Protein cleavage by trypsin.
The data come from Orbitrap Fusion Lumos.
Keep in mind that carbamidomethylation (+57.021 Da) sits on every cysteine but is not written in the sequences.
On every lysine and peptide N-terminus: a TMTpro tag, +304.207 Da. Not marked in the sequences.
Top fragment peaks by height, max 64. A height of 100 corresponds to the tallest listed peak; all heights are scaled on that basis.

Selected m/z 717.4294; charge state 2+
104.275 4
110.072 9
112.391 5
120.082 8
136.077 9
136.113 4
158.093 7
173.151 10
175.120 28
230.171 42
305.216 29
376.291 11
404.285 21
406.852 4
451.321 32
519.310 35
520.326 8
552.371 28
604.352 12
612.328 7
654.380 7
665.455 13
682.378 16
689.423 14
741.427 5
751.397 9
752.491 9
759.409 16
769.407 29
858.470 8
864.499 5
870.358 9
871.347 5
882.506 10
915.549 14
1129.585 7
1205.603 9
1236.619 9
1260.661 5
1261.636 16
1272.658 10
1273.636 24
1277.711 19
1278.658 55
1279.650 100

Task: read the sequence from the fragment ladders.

The neutral mass of the precursor (m/z 717.4294, 2+) is 1432.844 Da.

y series (read from the C-terminus; start 19.018, water plus a proton):
y1 451.321: +432.303 = K(+304.21)
y2 552.371: +101.050 = T
y3 665.455: +113.084 = L/I
y4 752.491: +87.036 = S
y5 915.549: +163.058 = Y
From the final y ion to the whole peptide (MH+): 518.30 = a gap that fits D + V, after taking off the terminal +304.21 (order open)

b series, read from the N-terminus, starting from a proton (1.007):
b1 404.285: +403.278 = V with the terminal +304.21
b2 519.310: +115.025 = D
b3 682.378: +163.068 = Y
b4 769.407: +87.029 = S
b5 882.506: +113.099 = L/I
Delta mass, final b ion to full peptide (MH+ minus water): 533.33 = a gap that fits K(+304.21) + T (order open)

The matched sequence, VDYSITK, has a theoretical mass of 1432.842 Da. Caveat: nothing in these steps tells L from I.

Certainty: 0.99
Fragment annotation: [(136.08, "Y immonium"), (305.22, "whole tag"), (376.29, "a1"), (404.29, "b1"), (451.32, "y1"), (519.31, "b2"), (552.37, "y2"), (654.38, "a3"), (665.46, "y3"), (682.38, "b3"), (751.40, "b4-H2O"), (752.49, "y4"), (769.41, "b4"), (882.51, "b5"), (915.55, "y5")]